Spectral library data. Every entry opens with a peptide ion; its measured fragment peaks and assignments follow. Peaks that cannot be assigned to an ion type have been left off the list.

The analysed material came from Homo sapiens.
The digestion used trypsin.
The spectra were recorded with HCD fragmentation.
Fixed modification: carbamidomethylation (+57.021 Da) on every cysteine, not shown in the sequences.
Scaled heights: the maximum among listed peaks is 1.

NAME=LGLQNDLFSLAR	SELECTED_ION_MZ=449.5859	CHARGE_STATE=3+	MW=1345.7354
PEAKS
mz 101.072 intensity 0.06 <Imm-Q>;
mz 120.081 intensity 1.00 <Imm-F>;
mz 143.118 intensity 0.05 <a2+>;
mz 158.093 intensity 0.05 <y1-NH3+>;
mz 171.113 intensity 0.06 <b2+>;
mz 173.129 intensity 0.12 <int. SL-CO>;
mz 175.119 intensity 0.20 <y1+>;
mz 183.113 intensity 0.02 <int. SL-H2O>;
mz 201.123 intensity 0.08 <int. SL>;
mz 207.113 intensity 0.03 <int. FS-CO>;
mz 229.130 intensity 0.10 <y2-NH3+>;
mz 230.077 intensity 0.04 <int. ND>;
mz 235.108 intensity 0.04 <int. FS>;
mz 242.150 intensity 0.05 <int. LQ>;
mz 243.109 intensity 0.02 <int. QN>;
mz 246.156 intensity 0.14 <y2+>;
mz 261.158 intensity 0.02 <int. LF>;
mz 284.197 intensity 0.05 <b3+>;
mz 299.172 intensity 0.04 <int. GLQ>;
mz 342.212 intensity 0.03 <y3-NH3+>;
mz 343.161 intensity 0.03 <int. NDL>;
mz 358.136 intensity 0.07 <int. QND>;
mz 359.240 intensity 0.15 <y3+>;
mz 412.256 intensity 0.07 <b4+>;
mz 428.261 intensity 0.02 <y4-H2O+>;
mz 429.246 intensity 0.02 <y4-NH3+>;
mz 446.273 intensity 0.61 <y4+>;
mz 471.220 intensity 0.04 <int. LQND>;
mz 509.272 intensity 0.03 <b5-NH3+>;
mz 526.299 intensity 0.03 <b5+>;
mz 575.331 intensity 0.06 <y5-H2O+>;
mz 576.320 intensity 0.03 <y5-NH3+>;
mz 593.341 intensity 0.51 <y5+>;
mz 623.316 intensity 0.02 <b6-H2O+>;
mz 624.299 intensity 0.04 <b6-NH3+>;
mz 641.326 intensity 0.16 <b6+>;
mz 706.427 intensity 0.04 <y6+>
$$$$
Assignment confidence: 99%

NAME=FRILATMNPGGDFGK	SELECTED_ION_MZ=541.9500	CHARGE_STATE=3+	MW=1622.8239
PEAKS
mz 104.054 intensity 0.42 <Imm-M>;
mz 120.082 intensity 0.66 <Imm-F>;
mz 129.103 intensity 0.31 <y1-H2O+>;
mz 130.087 intensity 0.15 <y1-NH3+>;
mz 147.113 intensity 0.20 <y1+>;
mz 155.082 intensity 0.08 <int. PG>;
mz 186.125 intensity 0.04 <y2-H2O+>;
mz 204.135 intensity 0.12 <y2+>;
mz 212.104 intensity 0.07 <int. NP>;
mz 246.092 intensity 0.07 <int. MN>;
mz 287.151 intensity 0.06 <b2-NH3+>;
mz 304.178 intensity 0.05 <b2+>;
mz 327.131 intensity 0.24 <int. PGGD>;
mz 339.167 intensity 0.45 <y7++>;
mz 351.204 intensity 0.34 <y3+>;
mz 400.236 intensity 0.06 <b3-NH3+>;
mz 474.200 intensity 0.07 <int. PGGDF>;
mz 523.253 intensity 0.09 <y5+>;
mz 530.348 intensity 0.10 <b4+>;
mz 531.222 intensity 0.04 <int. PGGDFG>;
mz 573.389 intensity 0.06 <a5+>;
mz 580.275 intensity 0.42 <y6+>;
mz 601.384 intensity 0.26 <b5+>;
mz 659.317 intensity 0.07 <y7-H2O+>;
mz 674.437 intensity 0.13 <a6+>;
mz 677.328 intensity 1.00 <y7+>;
mz 684.421 intensity 0.33 <b6-H2O+>;
mz 702.432 intensity 0.65 <b6+>;
mz 774.343 intensity 0.04 <y8-NH3+>;
mz 791.370 intensity 0.09 <y8+>;
mz 805.478 intensity 0.22 <a7+>;
mz 833.473 intensity 0.32 <b7+>;
mz 919.523 intensity 0.08 <a8+>;
mz 947.517 intensity 0.33 <b8+>
$$$$
Assignment confidence: 99%

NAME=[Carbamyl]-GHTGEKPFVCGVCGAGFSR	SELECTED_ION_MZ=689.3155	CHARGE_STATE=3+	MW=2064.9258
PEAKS
mz 210.099 intensity 0.10 <a2+>;
mz 238.093 intensity 0.27 <b2+>;
mz 245.128 intensity 0.17 <y2-NH3+>;
mz 317.127 intensity 0.11 <int. VCG>;
mz 339.141 intensity 0.21 <b3+>;
mz 344.195 intensity 0.10 <int. PFV>;
mz 377.668 intensity 0.11 <y7++>;
mz 449.217 intensity 0.09 <b8++>;
mz 466.241 intensity 0.19 <y4+>;
mz 525.203 intensity 0.14 <b5+>;
mz 537.278 intensity 0.10 <y5+>;
mz 594.300 intensity 0.50 <y6+>;
mz 607.274 intensity 0.11 <b11++>;
mz 683.314 intensity 0.26 <precursor-H2O+++>;
mz 707.325 intensity 0.11 <y13++>;
mz 754.330 intensity 1.00 <y7+>;
mz 771.375 intensity 0.10 <y14++>;
mz 853.403 intensity 0.14 <y8+>;
mz 864.404 intensity 0.15 <y16++>;
mz 910.422 intensity 0.53 <y9+>;
mz 914.929 intensity 0.19 <y17++>;
mz 1070.449 intensity 0.57 <y10+>;
mz 1169.519 intensity 0.12 <y11+>;
mz 1413.640 intensity 0.23 <y13+>
$$$$
Assignment confidence: 99%